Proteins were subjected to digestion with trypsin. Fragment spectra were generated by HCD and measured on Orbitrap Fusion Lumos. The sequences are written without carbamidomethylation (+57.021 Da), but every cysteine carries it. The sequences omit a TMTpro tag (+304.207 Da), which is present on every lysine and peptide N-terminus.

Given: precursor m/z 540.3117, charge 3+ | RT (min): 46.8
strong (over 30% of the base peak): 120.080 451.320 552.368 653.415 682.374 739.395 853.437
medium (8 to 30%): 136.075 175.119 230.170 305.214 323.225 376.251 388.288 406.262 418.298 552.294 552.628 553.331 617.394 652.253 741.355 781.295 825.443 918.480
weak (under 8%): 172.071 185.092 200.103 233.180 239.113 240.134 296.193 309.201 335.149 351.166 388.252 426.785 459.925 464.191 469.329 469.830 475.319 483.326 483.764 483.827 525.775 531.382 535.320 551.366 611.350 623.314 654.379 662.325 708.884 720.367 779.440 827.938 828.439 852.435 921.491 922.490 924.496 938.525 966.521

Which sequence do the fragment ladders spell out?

The precursor appears at m/z 540.3117 with charge 3+; its neutral mass is 1617.913 Da.

y series, read from the C-terminus, starting from water plus a proton (19.018):
y1 451.320: +432.302 = K(+304.21)
y2 552.368: +101.048 = T
y3 653.415: +101.047 = T
Difference between MH+ and the last y ion: 965.51 = a stretch of undetermined residues

b series (read from the N-terminus; start 1.007, a proton):
b1 406.262: +405.255 = T with the terminal +304.21
b2 553.331: +147.069 = F
b3 682.374: +129.043 = E
b4 739.395: +57.021 = G
b5 853.437: +114.042 = N
b6 966.521: +113.084 = L/I
Subtract the last b ion from the whole peptide (MH+, less water): 634.39 = a stretch of undetermined residues

Answer: the peptide is TFEGNLTTK, with calculated mass 1617.922 Da. Caveat: nothing in these steps tells L from I.

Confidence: near certain
Marked peaks: b5 853.437, y2 552.368, y1 451.320, y3 653.415, b4 739.395, F immonium 120.080, b3 682.374, b2 553.331, b1 406.262, a5 825.443, whole tag 305.214, b6 966.521, int GN 172.071, b2-H2O 535.320, a3 654.379, a6 938.525